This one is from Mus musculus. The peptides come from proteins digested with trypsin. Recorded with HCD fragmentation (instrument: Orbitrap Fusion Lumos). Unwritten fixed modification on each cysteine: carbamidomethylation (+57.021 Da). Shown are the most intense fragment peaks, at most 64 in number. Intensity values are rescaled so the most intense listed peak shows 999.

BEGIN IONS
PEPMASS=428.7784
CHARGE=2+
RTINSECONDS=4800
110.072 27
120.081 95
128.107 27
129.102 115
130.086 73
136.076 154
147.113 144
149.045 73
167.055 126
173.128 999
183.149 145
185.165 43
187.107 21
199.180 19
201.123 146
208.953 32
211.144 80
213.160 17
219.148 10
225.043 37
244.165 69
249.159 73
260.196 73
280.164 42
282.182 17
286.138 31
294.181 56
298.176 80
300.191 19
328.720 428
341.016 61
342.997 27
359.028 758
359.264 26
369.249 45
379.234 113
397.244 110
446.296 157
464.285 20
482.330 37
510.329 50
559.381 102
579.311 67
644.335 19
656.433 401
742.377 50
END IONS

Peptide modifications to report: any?
The answer is no.

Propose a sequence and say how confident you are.
- SLPLSVLK (0.99)

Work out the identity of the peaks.
147.113 y1 | 260.196 y2 | 359.264 y3 | 446.296 y4 | 559.381 y5 | 656.433 y6 | 328.720 y6 2+ | 201.123 b2 | 298.176 b3 | 129.102 y1-H2O | 130.086 y1-NH3 | 280.164 b3-H2O | 173.128 a2 | 183.149 int. LP-CO | 185.165 int. VL-CO | 187.107 int. SV | 211.144 int. LP | 213.160 int. VL | 282.182 int. LSV-H2O | 300.191 int. LSV | 397.244 int. PLSV | 510.329 int. PLSVL